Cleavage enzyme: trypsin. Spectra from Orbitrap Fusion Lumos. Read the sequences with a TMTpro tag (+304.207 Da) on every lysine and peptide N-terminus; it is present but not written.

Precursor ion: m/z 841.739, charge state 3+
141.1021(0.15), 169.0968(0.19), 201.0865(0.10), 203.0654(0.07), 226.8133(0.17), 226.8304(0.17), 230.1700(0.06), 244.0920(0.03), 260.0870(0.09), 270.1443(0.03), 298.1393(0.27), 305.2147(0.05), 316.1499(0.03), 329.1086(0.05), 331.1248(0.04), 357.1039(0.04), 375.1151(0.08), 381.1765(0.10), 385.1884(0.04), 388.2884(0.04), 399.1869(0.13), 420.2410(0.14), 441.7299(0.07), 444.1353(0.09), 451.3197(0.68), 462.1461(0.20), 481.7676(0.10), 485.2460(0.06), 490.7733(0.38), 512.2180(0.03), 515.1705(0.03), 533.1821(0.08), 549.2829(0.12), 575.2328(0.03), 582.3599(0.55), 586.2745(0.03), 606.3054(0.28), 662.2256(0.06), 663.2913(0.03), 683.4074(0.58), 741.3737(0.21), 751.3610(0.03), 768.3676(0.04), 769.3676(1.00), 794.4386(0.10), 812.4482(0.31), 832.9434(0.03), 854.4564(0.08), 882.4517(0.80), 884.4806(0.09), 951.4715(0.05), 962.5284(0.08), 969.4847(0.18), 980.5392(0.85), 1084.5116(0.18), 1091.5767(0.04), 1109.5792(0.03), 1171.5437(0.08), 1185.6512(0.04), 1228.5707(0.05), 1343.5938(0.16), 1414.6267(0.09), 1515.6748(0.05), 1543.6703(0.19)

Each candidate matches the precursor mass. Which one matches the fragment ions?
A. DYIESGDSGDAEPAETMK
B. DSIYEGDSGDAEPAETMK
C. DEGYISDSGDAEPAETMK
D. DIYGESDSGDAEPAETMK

C: DEGYISDSGDAEPAETMK.

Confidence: 99%
Explained peaks: {"769.3676": "b4", "980.5392": "y6", "882.4517": "b5", "451.3197": "y1", "683.4074": "y3", "582.3599": "y2", "490.7733": "y6++", "812.4482": "y4", "606.3054": "b3", "298.1393": "internal AEP", "741.3737": "a4", "169.0968": "internal PA", "1543.6703": "b12", "1084.5116": "b7", "969.4847": "b6", "1343.5938": "b10", "141.1021": "internal PA-CO", "420.2410": "b1", "399.1869": "internal PAET", "549.2829": "b2", "201.0865": "internal AE", "481.7676": "y6-H2O++", "794.4386": "y4-H2O", "1414.6267": "b11", "260.0870": "internal DSG", "1171.5437": "b8", "375.1151": "internal DSGD", "854.4564": "a5", "962.5284": "y6-H2O", "203.0654": "internal SD", "305.2147": "whole tag", "951.4715": "b6-H2O", "1228.5707": "b9", "1515.6748": "a12", "1091.5767": "y7-H2O", "331.1248": "internal SGDA", "1109.5792": "y7", "751.3610": "b4-H2O", "316.1499": "internal ISD", "244.0920": "internal GDA"}